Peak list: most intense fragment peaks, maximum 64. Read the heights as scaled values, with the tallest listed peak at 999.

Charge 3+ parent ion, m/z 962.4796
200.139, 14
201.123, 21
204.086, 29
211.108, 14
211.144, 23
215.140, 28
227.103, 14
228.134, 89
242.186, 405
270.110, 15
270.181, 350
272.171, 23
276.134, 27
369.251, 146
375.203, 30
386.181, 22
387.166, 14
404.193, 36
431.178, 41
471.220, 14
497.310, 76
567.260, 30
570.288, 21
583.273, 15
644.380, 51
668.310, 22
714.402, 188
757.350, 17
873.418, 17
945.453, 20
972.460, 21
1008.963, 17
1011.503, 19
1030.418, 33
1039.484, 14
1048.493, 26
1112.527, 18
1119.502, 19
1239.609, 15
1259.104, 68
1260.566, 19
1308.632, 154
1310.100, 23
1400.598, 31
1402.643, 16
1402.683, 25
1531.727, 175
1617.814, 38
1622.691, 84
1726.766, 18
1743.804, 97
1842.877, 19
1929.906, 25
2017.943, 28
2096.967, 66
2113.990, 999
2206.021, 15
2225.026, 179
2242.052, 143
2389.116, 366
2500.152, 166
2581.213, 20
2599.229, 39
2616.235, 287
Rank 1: (+57.02)-VIVQFQPSSVPDEWGTTQDGQTRPR, probability 0.70
Fragment matches:
200.139, 14 <int VQ-CO>
201.123, 21 <none>
204.086, 29 <none>
211.108, 14 <none>
211.144, 23 <none>
215.140, 28 <none>
227.103, 14 <none>
228.134, 89 <int VQ>
242.186, 405 <a2>
270.110, 15 <none>
270.181, 350 <b2>
272.171, 23 <y2>
276.134, 27 <int QF>
369.251, 146 <b3>
375.203, 30 <int VQF>
386.181, 22 <none>
387.166, 14 <none>
404.193, 36 <int QFQ>
431.178, 41 <none>
471.220, 14 <none>
497.310, 76 <b4>
567.260, 30 <none>
570.288, 21 <none>
583.273, 15 <int PSSVPD>
644.380, 51 <b5>
668.310, 22 <none>
714.402, 188 <y6>
757.350, 17 <none>
873.418, 17 <none>
945.453, 20 <none>
972.460, 21 <none>
1008.963, 17 <y18++>
1011.503, 19 <none>
1030.418, 33 <none>
1039.484, 14 <none>
1048.493, 26 <y19-H2O++>
1112.527, 18 <y20-H2O++>
1119.502, 19 <none>
1239.609, 15 <none>
1259.104, 68 <y22++>
1260.566, 19 <none>
1308.632, 154 <y23++>
1310.100, 23 <none>
1400.598, 31 <none>
1402.643, 16 <none>
1402.683, 25 <y12>
1531.727, 175 <y13>
1617.814, 38 <none>
1622.691, 84 <none>
1726.766, 18 <y15-NH3>
1743.804, 97 <y15>
1842.877, 19 <y16>
1929.906, 25 <y17>
2017.943, 28 <none>
2096.967, 66 <y19-NH3>
2113.990, 999 <y19>
2206.021, 15 <none>
2225.026, 179 <y20-NH3>
2242.052, 143 <y20>
2389.116, 366 <y21>
2500.152, 166 <y22-NH3>
2581.213, 20 <none>
2599.229, 39 <y23-NH3>
2616.235, 287 <y23>

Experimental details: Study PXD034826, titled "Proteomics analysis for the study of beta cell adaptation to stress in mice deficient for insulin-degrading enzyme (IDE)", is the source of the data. The sample comes from Mus musculus. Recorded for this sample: strain: NOD; material: pancreatic islets. Proteolytic enzyme: trypsin. Run on timsTOF. Charge deconvolution was applied to those fragments whose charge was readable.